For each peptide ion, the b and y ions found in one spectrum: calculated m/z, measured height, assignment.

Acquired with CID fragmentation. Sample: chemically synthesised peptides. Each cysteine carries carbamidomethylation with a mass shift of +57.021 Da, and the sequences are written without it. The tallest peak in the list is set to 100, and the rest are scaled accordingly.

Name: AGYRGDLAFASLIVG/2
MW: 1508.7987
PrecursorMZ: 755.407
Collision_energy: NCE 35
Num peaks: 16
288.192 1 y3
555.272 3 b11++
609.846 2 y12++
611.814 29 b12++
620.279 2 b6
668.356 100 b13++
706.413 2 y7
717.891 86 b14++
719.888 3 y14++
733.363 3 b7
804.400 3 b8
951.468 4 b9
1022.505 4 b10
1109.537 2 b11
1222.621 9 b12
1335.706 2 b13

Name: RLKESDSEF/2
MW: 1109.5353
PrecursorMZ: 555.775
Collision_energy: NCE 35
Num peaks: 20
166.086 6 y1
270.192 16 b2
295.129 2 y2
307.685 3 b5++
365.198 15 b6++
382.161 6 y3
398.287 18 b3
408.714 7 b7++
421.182 2 y7++
473.235 100 b8++
477.724 4 y8++
497.188 3 y4
527.330 24 b4
584.220 2 y5
614.362 8 b5
713.262 2 y6
729.389 49 b6
816.421 15 b7
841.357 3 y7
945.464 16 b8

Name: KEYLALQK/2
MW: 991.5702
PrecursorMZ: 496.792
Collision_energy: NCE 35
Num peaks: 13
147.113 5 y1
258.145 15 b2
275.171 5 y2
388.255 12 y3
421.208 5 b3
459.293 17 y4
534.292 5 b4
572.377 17 y5
605.329 10 b5
718.413 20 b6
735.440 80 y6
846.472 24 b7
864.483 100 y7

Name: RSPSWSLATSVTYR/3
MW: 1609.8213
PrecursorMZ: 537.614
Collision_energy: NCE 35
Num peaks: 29
175.119 7 y1
244.140 2 b2
307.656 2 b5++
338.182 33 y2
341.193 2 b3
351.172 12 b6++
363.693 14 y6++
399.211 26 y7++
407.714 26 b7++
428.225 14 b4
439.230 51 y3
443.233 81 b8++
455.753 9 y8++
493.756 100 b9++
499.269 5 y9++
586.807 28 b11++
592.309 7 y10++
614.305 12 b5
625.330 44 y5
635.825 9 y11++
637.330 65 b12++
684.351 12 y12++
701.337 30 b6
718.862 14 b13++
726.378 51 y6
797.415 23 y7
814.421 19 b7
885.458 7 b8
910.499 7 y8

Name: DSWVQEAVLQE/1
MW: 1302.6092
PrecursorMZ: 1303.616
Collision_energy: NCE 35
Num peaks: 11
488.214 1 b4
559.309 2 y5
616.273 1 b5
688.351 5 y6
745.315 5 b6
816.352 27 b7
915.421 97 b8
1028.505 100 b9
1101.557 2 y9
1156.563 59 b10
1188.589 2 y10

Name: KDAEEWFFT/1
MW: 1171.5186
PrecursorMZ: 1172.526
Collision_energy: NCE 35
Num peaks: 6
444.209 3 b4
573.251 8 b5
759.331 26 b6
906.399 62 b7
929.404 1 y7
1053.468 100 b8

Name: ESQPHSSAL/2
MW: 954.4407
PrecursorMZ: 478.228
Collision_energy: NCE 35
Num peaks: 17
203.139 7 y2
217.082 49 b2
257.635 2 y5++
290.171 1 y3
345.140 19 b3
370.190 19 y7++
377.203 6 y4
412.680 23 b8++
413.706 2 y8++
442.193 2 b4
514.262 9 y5
579.252 8 b5
611.315 100 y6
666.284 3 b6
739.373 79 y7
753.316 8 b7
824.353 27 b8

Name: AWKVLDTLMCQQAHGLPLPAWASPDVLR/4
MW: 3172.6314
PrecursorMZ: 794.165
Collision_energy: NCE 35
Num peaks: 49
300.179 2 y5++
379.214 2 y7++
387.271 3 y3
464.269 2 b8++
472.253 6 y8++
502.298 2 y4
556.298 19 y10++
599.351 33 y5
609.804 4 b10++
618.311 2 b16+++
650.662 7 b17+++
652.687 2 y18+++
661.367 3 y12++
673.833 1 b11++
686.383 54 y6
688.357 10 b18+++
713.398 6 b6
744.387 11 b20+++
746.420 1 y14++
749.710 1 y20+++
757.420 30 y7
773.381 2 b13++
806.413 14 b21+++
814.949 3 y15++
821.087 3 y22+++
830.092 8 b22+++
850.468 2 y16++
859.103 11 b23+++
859.430 13 y23+++
870.421 1 b15++
891.454 1 b24+++
926.964 23 b16++
927.530 33 b8
929.796 1 b25+++
943.500 12 y8
962.819 2 b26+++
972.846 1 y26+++
975.490 2 b17++
1000.514 2 b27+++
1014.537 4 y9
1032.032 100 b18++
1034.872 2 y27+++
1058.570 2 b9
1080.558 2 b19++
1111.589 3 y10
1116.077 71 b20++
1180.604 6 y21++
1209.116 5 b21++
1288.641 3 y23++

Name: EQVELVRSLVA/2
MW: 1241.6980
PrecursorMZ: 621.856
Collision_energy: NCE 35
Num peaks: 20
189.123 3 y2
258.108 2 b2
357.177 2 b3
389.239 1 y4
471.256 2 b8++
486.219 2 b4
493.306 2 y9++
527.798 37 b9++
545.341 18 y5
557.335 4 y10++
577.332 100 b10++
599.304 12 b5
644.409 8 y6
698.372 5 b6
757.493 4 y7
854.473 4 b7
886.536 6 y8
941.505 2 b8
985.604 6 y9
1054.589 21 b9

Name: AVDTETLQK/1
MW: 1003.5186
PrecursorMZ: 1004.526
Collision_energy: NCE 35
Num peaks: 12
286.140 2 b3
387.187 4 b4
388.255 20 y3
489.303 51 y4
516.230 11 b5
617.278 22 b6
618.346 8 y5
719.393 100 y6
730.362 30 b7
834.420 32 y7
858.420 19 b8
933.489 2 y8

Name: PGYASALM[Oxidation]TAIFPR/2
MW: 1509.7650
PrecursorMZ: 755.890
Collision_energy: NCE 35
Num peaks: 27
272.172 33 y2
318.145 16 b3
389.182 20 b4
419.240 100 y3
476.214 11 b5
518.286 1 y9++
532.324 35 y4
547.251 14 b6
561.802 1 y10++
597.321 1 y11++
603.361 25 y5
660.335 22 b7
678.853 5 y12++
704.409 41 y6
807.371 13 b8
851.444 54 y7
908.418 10 b9
964.528 62 y8
979.455 21 b10
1035.566 40 y9
1092.539 86 b11
1122.598 64 y10
1193.635 25 y11
1239.608 46 b12
1336.661 2 b13
1356.698 3 y12
1413.719 3 y13

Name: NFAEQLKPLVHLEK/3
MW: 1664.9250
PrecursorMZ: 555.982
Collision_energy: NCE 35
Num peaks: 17
262.119 8 b2
263.653 2 y4++
333.156 2 b3
416.222 2 b7++
418.255 17 y7++
482.303 3 y8++
521.290 3 b9++
526.298 2 y4
538.845 5 y9++
602.874 2 y10++
625.367 1 y5
667.396 7 y11++
703.341 100 b6
760.417 1 b13++
776.448 9 y13++
831.436 2 b7
835.504 10 y7

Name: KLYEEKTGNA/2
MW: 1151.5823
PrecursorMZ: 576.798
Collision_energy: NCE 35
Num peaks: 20
204.098 2 y2
242.186 12 b2
261.119 1 y3
362.167 4 y4
405.250 9 b3
446.742 2 b7++
456.209 3 y8++
475.253 3 b8++
490.262 16 y5
512.751 4 y9++
532.275 21 b9++
534.292 14 b4
619.305 30 y6
663.335 16 b5
748.347 28 y7
791.430 15 b6
892.477 5 b7
911.411 100 y8
949.499 4 b8
1024.495 51 y9

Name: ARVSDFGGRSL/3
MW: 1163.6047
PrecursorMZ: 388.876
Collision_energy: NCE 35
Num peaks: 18
132.102 1 y1
216.632 4 y4++
219.134 2 y2
245.143 50 y5++
265.140 2 b5++
318.677 30 y6++
338.674 77 b6++
367.185 42 b7++
375.235 5 y3
376.190 3 y7++
414.246 1 b4
432.257 50 y4
473.746 1 b9++
489.278 100 y5
517.262 3 b10++
529.273 21 b5
636.346 2 y6
676.341 21 b6